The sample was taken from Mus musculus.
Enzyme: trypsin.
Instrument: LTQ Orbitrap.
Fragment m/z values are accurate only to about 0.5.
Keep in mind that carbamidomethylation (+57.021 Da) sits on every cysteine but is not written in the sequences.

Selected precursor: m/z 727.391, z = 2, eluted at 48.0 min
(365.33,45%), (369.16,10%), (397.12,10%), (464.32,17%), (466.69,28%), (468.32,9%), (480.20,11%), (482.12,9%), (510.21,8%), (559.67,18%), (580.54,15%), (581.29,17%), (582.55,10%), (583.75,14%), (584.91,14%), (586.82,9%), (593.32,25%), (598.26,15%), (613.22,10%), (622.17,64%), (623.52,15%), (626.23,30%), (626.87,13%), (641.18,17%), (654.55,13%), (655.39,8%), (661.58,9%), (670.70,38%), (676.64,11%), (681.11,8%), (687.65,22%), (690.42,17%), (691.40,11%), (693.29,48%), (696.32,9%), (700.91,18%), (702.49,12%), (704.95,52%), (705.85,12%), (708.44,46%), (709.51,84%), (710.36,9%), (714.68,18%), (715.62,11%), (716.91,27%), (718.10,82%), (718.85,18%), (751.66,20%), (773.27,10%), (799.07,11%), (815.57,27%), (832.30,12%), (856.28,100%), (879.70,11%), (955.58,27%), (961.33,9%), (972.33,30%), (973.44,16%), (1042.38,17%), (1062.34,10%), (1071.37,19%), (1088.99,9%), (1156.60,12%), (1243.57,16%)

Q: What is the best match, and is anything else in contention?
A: {"LPSNSVYAGTVPSR(+6.02)": "almost certain, 99%"}

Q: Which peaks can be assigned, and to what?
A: 365.33 (y3); 464.32 (y4); 622.17 (y6); 693.29 (y7); 856.28 (y8); 955.58 (y9); 1042.38 (y10); 1156.60 (y11); 1243.57 (y12); 670.70 (y13²⁺); 598.26 (b6); 832.30 (b8); 482.12 (b5-NH3); 581.29 (b6-NH3); 972.33 (b10-H2O); 1071.37 (b11-H2O); 718.10 (precursor-H2O²⁺); 973.44 (b10-H2O M+1)

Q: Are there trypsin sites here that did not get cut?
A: Count: 0.

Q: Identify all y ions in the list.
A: y3, y4, y6, y7, y8, y9, y10, y11, y12 and y13.

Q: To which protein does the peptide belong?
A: Mitochondrial antiviral-signaling protein (Mavs, Q8VCF0), residues 326 to 339.

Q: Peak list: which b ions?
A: b6 and b8.